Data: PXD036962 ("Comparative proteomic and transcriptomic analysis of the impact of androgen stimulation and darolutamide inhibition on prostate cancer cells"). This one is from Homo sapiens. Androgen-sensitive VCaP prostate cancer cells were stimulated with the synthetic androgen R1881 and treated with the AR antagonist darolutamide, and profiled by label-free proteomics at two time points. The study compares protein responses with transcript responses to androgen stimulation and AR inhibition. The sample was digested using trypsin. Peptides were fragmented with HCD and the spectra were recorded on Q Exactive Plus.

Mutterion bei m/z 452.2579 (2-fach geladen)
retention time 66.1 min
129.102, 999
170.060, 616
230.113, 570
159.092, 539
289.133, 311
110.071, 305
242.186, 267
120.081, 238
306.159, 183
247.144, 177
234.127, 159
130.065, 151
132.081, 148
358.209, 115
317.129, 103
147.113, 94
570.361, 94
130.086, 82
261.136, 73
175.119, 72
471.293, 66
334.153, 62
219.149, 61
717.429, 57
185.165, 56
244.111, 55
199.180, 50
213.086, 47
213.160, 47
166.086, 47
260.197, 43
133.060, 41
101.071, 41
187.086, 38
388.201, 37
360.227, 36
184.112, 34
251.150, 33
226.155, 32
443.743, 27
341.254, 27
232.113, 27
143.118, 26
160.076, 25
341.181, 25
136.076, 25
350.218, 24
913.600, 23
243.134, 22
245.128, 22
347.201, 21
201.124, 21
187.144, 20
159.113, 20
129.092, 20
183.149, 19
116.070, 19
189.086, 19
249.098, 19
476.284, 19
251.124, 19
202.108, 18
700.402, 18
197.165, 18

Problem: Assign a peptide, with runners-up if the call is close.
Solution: WFVLKPN (very strong, 99%)

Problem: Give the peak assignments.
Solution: 133.060 (y1), 230.113 (y2), 358.209 (y3), 471.293 (y4), 570.361 (y5), 717.429 (y6), 334.153 (b2), 213.086 (y2-NH3), 341.181 (y3-NH3), 700.402 (y6-NH3), 306.159 (a2), 443.743 (prec-NH3 2+), 341.254 (int VLK), 360.227 (int FVL), 120.081 (Imm-F), 159.092 (Imm-W)

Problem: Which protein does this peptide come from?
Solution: Switch-associated protein 70 (SWAP70, Q9UH65), residues 231 to 237.